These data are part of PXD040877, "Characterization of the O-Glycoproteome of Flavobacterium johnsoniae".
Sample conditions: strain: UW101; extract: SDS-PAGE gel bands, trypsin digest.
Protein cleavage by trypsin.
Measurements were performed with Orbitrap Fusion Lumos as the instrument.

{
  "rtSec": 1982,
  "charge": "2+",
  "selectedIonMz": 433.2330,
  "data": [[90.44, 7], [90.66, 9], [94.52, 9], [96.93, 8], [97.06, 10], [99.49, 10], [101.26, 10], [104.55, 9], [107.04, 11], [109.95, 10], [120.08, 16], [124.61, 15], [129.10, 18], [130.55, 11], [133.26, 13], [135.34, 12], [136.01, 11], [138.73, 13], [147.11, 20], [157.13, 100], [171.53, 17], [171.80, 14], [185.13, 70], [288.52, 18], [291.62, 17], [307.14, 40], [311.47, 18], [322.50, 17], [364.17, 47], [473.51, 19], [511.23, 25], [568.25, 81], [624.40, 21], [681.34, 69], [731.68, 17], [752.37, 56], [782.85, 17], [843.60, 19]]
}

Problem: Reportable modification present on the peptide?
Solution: Yes, the following: carbamidomethylation on C7.

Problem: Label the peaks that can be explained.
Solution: immonium F (120.08), y1-H2O (129.10), y1 (147.11), a2 (157.13), b2 (185.13), y2 (307.14), y3 (364.17), y4 (511.23), y5 (568.25), y6 (681.34), y7 (752.37)

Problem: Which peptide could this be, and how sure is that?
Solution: IALGFGC[+57.0215]K (0.99)

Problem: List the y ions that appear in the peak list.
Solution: y1, y2, y3, y4, y5, y6 and y7.

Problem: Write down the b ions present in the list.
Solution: b2.

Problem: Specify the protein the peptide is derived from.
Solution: D-isomer specific 2-hydroxyacid dehydrogenase, NAD-binding (Fjoh_1917, A5FIM6), residues 163 to 170.